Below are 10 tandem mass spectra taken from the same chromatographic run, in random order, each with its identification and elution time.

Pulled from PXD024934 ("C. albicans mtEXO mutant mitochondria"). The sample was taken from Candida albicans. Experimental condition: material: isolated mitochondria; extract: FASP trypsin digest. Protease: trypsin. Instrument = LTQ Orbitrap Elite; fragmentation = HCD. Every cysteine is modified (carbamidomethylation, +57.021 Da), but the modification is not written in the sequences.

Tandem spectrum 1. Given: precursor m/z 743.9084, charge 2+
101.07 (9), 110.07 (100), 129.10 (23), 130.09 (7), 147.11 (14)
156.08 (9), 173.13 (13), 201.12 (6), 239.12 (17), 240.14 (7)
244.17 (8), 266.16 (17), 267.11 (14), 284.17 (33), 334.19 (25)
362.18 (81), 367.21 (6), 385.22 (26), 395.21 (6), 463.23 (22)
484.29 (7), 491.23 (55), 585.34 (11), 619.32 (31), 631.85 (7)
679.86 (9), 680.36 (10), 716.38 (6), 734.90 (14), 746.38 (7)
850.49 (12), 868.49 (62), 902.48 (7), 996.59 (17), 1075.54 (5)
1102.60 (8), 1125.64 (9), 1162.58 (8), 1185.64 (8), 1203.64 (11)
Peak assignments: 147.11 is y1+ +K; 284.17 is y2+ +H; 385.22 is y3+ +T; 484.29 is y4+ +V; 585.34 is y5+ +T; 868.49 is y8+ +PSV; 996.59 is y9+ +K; 1125.64 is y10+ +E; 631.85 is y11++ +H; 362.18 is b3+ +[Gln->pyro-Glu]-QLH; 491.23 is b4+ +E; 619.32 is b5+ +K; 716.38 is b6+ +P; 902.48 is b8+ +SV; 1102.60 is b10+ +TV; 1203.64 is b11+ +T; 129.10 is y1-H2O+; 130.09 is y1-NH3+; 266.16 is y2-H2O+; 850.49 is y8-H2O+; 1185.64 is b11-H2O+; 334.19 is a3+; 463.23 is a4+; 734.90 is precursor-H2O++; 173.13 is int(VT-CO); 201.12 is int(VT); 239.12 is int(TH); 267.11 is int(HE); 395.21 is int(HEK); 101.07 is imm Q; 110.07 is imm H
Potential peptides:
1. [Gln->pyro-Glu]-QLHEKPSVTVTHK (99%)
Eluted at 33.1 min

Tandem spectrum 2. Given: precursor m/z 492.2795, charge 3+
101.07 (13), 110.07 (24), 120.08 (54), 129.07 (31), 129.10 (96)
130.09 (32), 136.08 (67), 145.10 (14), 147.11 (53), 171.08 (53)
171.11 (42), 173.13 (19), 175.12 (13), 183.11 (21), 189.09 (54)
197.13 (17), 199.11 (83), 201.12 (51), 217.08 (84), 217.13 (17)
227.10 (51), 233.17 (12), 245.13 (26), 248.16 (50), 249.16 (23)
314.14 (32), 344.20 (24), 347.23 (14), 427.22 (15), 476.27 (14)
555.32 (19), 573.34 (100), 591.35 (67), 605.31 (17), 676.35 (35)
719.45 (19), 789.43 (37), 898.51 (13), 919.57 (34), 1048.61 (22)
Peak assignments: 147.11 is y1+ +K; 248.16 is y2+ +T; 347.23 is y3+ +V; 591.35 is y5+ +PF; 719.45 is y6+ +K; 919.57 is y8+ +SL; 1048.61 is y9+ +E; 573.34 is y10++ +P; 217.08 is b2+ +TD; 427.22 is b4+ +IP; 129.10 is y1-H2O+; 130.09 is y1-NH3+; 189.09 is a2+; 173.13 is int(SL-CO); 183.11 is int(SL-H2O); 199.11 is int(PE-CO); 201.12 is int(SL); 217.13 is int(PF-CO); 227.10 is int(PE); 245.13 is int(PF); 314.14 is int(PES); 344.20 is int(PFV); 555.32 is int(PESLK); 120.08 is imm F
Potential peptides:
1. TDIPESLKPFVTK (99%)
Eluted at 86.5 min

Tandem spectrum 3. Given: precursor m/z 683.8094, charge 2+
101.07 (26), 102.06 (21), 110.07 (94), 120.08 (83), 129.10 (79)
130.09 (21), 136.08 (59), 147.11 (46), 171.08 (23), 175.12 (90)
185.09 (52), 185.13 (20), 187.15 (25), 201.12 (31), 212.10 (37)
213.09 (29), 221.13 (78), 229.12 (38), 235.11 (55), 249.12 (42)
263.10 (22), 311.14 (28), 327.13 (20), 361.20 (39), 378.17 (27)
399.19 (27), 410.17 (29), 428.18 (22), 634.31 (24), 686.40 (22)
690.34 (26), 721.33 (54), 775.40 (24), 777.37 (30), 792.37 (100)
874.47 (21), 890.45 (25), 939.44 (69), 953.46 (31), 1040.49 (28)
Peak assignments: 175.12 is y1+ +R; 634.31 is y5+; 721.33 is y6+ +S; 792.37 is y7+ +A; 939.44 is y8+ +F; 1040.49 is y9+ +T; 213.09 is b2+ +DP; 327.13 is b3+ +N; 428.18 is b4+ +T; 410.17 is b4-H2O+; 185.09 is a2+; 120.08 is imm F
Potential peptides:
1. DPNTFASACLDR (99%)
Eluted at 68.2 min

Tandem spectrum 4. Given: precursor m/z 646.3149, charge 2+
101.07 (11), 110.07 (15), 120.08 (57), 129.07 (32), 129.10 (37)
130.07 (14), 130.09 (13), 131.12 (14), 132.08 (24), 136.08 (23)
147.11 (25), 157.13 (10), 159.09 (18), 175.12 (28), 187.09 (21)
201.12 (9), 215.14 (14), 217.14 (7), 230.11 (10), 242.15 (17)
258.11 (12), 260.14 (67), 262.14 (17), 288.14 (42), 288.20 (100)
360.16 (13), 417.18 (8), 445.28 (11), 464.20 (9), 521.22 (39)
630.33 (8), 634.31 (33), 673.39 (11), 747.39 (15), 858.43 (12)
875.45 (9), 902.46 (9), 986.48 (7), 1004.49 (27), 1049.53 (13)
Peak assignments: 147.11 is y1+ +K; 262.14 is y2+ +D; 464.20 is y4+ +SD; 521.22 is y5+ +G; 634.31 is y6+ +I; 747.39 is y7+ +I; 875.45 is y8+ +Q; 1004.49 is y9+ +E; 288.14 is b2+ +TW; 417.18 is b3+ +E; 129.10 is y1-H2O+; 130.09 is y1-NH3+; 858.43 is y8-NH3+; 986.48 is y9-H2O+; 260.14 is a2+; 101.07 is imm Q; 159.09 is imm W
Potential peptides:
1. TWEQIIGSDDK (99%)
Eluted at 83.7 min

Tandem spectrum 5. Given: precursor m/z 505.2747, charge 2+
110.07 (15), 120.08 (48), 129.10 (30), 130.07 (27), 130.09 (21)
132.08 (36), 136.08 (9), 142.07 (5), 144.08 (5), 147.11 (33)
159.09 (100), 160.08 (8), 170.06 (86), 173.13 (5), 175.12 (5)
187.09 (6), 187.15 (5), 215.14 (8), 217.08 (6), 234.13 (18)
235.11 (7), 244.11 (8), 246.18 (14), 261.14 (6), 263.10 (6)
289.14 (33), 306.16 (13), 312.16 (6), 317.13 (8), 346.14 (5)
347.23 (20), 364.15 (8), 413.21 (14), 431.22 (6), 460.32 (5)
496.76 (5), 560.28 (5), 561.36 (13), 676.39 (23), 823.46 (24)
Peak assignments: 147.11 is y1+ +K; 246.18 is y2+ +V; 347.23 is y3+ +T; 460.32 is y4+ +L; 561.36 is y5+ +T; 676.39 is y6+ +D; 823.46 is y7+ +F; 129.10 is y1-H2O+; 130.09 is y1-NH3+; 306.16 is a2+; 496.76 is precursor-NH3++; 187.15 is int(TL-CO); 215.14 is int(TL); 217.08 is int(DT); 235.11 is int(FD-CO); 263.10 is int(FD); 346.14 is int(FDT-H2O); 364.15 is int(FDT); 431.22 is int(DTLT); 120.08 is imm F; 159.09 is imm W
Potential peptides:
1. WFDTLTVK (99%)
Eluted at 93.0 min

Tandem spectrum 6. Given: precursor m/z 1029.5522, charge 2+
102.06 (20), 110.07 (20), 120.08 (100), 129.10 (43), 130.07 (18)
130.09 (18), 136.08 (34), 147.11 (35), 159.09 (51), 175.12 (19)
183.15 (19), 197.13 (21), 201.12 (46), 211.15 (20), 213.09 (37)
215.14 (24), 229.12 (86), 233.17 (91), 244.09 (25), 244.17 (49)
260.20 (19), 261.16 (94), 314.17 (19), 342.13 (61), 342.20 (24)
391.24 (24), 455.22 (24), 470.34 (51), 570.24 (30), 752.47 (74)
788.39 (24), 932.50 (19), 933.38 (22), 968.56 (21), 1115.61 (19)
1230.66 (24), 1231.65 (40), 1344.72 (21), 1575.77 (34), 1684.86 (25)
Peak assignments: 147.11 is y1+ +K; 260.20 is y2+ +I; 470.34 is y4+ +PL; 752.47 is y7+ +PAN; 968.56 is y9+ +TD; 1115.61 is y10+ +F; 1230.66 is y11+ +D; 1684.86 is y15+; 261.16 is b2+ +FL; 129.10 is y1-H2O+; 130.09 is y1-NH3+; 233.17 is a2+; 342.13 is int(PDE); 455.22 is int(IPDE); 570.24 is int(PDELD); 102.06 is imm E; 120.08 is imm F
Potential peptides:
1. FLIPDELDFTDPANPLIK (99%)
Eluted at 158.0 min

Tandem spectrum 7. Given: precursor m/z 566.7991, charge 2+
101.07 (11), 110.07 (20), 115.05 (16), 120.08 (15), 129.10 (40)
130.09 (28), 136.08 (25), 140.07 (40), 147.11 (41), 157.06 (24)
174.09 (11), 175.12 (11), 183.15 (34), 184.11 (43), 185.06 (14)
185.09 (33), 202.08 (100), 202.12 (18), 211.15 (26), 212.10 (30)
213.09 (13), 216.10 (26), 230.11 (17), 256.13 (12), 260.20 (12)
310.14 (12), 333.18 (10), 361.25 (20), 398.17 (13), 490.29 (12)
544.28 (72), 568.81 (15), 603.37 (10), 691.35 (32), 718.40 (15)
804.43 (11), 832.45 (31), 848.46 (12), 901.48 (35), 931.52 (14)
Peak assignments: 147.11 is y1+ +K; 260.20 is y2+ +L; 361.25 is y3+ +T; 490.29 is y4+ +E; 603.37 is y5+ +I; 718.40 is y6+ +D; 832.45 is y7+ +N; 931.52 is y8+ +V; 202.08 is b2+ +SN; 129.10 is y1-H2O+; 130.09 is y1-NH3+; 185.06 is b2-NH3+; 398.17 is b4-NH3+; 174.09 is a2+
Potential peptides:
1. SNVNDIETLK (99%)
Eluted at 51.0 min

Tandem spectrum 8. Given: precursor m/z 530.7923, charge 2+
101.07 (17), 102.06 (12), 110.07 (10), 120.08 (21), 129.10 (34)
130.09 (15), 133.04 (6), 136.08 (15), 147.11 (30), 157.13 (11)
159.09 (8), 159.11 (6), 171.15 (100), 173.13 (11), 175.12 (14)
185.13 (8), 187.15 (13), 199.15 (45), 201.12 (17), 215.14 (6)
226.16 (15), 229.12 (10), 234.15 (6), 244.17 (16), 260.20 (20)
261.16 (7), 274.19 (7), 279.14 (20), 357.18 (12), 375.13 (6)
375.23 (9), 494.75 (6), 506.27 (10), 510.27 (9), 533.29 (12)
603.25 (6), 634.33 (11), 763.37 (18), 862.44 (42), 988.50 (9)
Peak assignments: 147.11 is y1+ +K; 260.20 is y2+ +L; 375.23 is y3+ +D; 506.27 is y4+ +M; 634.33 is y5+ +Q; 763.37 is y6+ +E; 862.44 is y7+ +V; 199.15 is b2+ +VV; 129.10 is y1-H2O+; 130.09 is y1-NH3+; 171.15 is a2+; 201.12 is int(VE-CO); 229.12 is int(VE); 357.18 is int(VEQ); 375.13 is int(QMD); 101.07 is imm Q; 102.06 is imm E
Potential peptides:
1. VVVEQMDLK (99%)
Eluted at 61.6 min

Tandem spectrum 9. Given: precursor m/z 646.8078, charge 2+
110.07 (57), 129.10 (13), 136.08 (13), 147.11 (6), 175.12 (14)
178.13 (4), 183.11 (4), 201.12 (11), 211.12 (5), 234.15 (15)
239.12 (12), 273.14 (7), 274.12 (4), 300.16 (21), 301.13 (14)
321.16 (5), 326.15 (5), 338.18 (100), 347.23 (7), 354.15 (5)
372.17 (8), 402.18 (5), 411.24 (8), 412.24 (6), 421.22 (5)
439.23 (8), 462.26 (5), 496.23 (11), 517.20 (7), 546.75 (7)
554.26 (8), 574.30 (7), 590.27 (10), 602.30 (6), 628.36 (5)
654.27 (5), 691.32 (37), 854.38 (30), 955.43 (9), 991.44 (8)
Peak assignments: 175.12 is y1+ +R; 338.18 is y2+ +Y; 554.26 is y4+ +TD; 691.32 is y5+ +H; 854.38 is y6+ +Y; 991.44 is y7+ +H; 496.23 is y7++; 546.75 is y8++ +T; 590.27 is y9++ +S; 201.12 is b2+ +IS; 439.23 is b4+ +TH; 602.30 is b5+ +Y; 955.43 is b8+ +HTD; 321.16 is y2-NH3+; 183.11 is b2-H2O+; 421.22 is b4-H2O+; 411.24 is a4+; 574.30 is a5+; 211.12 is int(TH-CO); 239.12 is int(TH); 273.14 is int(HY-CO); 301.13 is int(HY); 326.15 is int(STH); 354.15 is int(HTD); 402.18 is int(THY); 517.20 is int(YHTD); 110.07 is imm H; 136.08 is imm Y
Potential peptides:
1. ISTHYHTDYR (99%)
Eluted at 28.0 min

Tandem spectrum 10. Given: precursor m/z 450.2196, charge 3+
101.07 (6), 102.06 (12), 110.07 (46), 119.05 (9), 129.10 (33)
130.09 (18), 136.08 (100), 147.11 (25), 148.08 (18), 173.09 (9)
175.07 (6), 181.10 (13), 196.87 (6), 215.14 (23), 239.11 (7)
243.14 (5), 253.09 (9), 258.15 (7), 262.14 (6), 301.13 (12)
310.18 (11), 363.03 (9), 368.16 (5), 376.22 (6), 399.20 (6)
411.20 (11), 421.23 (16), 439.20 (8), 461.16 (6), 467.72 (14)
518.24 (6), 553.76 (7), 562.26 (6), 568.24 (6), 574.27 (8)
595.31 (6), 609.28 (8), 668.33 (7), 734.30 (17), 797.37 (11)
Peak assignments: 147.11 is y1+ +K; 376.22 is y3+ +TQ; 668.33 is y5+ +YE; 797.37 is y6+ +E; 467.72 is y7++ +H; 518.24 is y8++ +T; 553.76 is y9++ +A; 243.14 is b2+ +LE; 129.10 is y1-H2O+; 130.09 is y1-NH3+; 258.15 is y2-NH3+; 609.28 is y10-H2O++; 215.14 is a2+; 173.09 is int(AT); 239.11 is int(TH); 368.16 is int(THE); 439.20 is int(EATH); 101.07 is imm Q; 102.06 is imm E; 110.07 is imm H; 136.08 is imm Y
Potential peptides:
1. LEATHEYETQK (99%)
Eluted at 25.5 min